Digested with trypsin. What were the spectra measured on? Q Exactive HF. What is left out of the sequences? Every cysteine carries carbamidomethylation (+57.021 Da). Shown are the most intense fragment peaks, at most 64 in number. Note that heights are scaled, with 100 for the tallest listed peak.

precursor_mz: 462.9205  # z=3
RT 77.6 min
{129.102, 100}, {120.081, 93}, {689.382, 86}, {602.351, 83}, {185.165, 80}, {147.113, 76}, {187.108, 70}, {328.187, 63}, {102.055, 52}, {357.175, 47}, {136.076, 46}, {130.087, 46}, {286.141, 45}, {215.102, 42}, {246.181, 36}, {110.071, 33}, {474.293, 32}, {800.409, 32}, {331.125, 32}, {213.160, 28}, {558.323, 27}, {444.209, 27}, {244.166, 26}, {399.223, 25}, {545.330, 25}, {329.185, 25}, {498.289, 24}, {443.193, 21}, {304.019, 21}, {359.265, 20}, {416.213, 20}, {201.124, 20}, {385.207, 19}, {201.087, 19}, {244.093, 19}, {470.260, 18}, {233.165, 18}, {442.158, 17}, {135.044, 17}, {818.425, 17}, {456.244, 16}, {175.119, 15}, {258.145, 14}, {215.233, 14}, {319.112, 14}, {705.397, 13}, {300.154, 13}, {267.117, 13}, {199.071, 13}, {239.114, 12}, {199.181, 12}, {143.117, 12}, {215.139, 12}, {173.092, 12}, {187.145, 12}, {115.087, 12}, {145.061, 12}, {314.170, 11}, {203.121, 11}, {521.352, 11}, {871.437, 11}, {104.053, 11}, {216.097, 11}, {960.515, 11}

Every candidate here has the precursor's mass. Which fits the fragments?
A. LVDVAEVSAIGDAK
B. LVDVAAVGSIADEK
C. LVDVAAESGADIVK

Candidate C: LVDVAAESGADIVK. Matched b and y ions stand at 5 for A, 6 for B and 11 for C.

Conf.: 0.99
Peak labels: 147.113 y1; 246.181 y2; 359.265 y3; 474.293 y4; 545.330 y5; 602.351 y6; 689.382 y7; 818.425 y8; 213.160 b2; 328.187 b3; 498.289 b5; 129.102 y1-H2O; 130.087 y1-NH3; 800.409 y8-H2O; 185.165 a2; 216.097 internal-SGA; 244.093 internal-GAD; 286.141 internal-DVA; 300.154 internal-ADI; 314.170 internal-VDV; 331.125 internal-SGAD; 357.175 internal-DVAA; 385.207 internal-VDVA; 399.223 internal-ADIV; 102.055 immonium E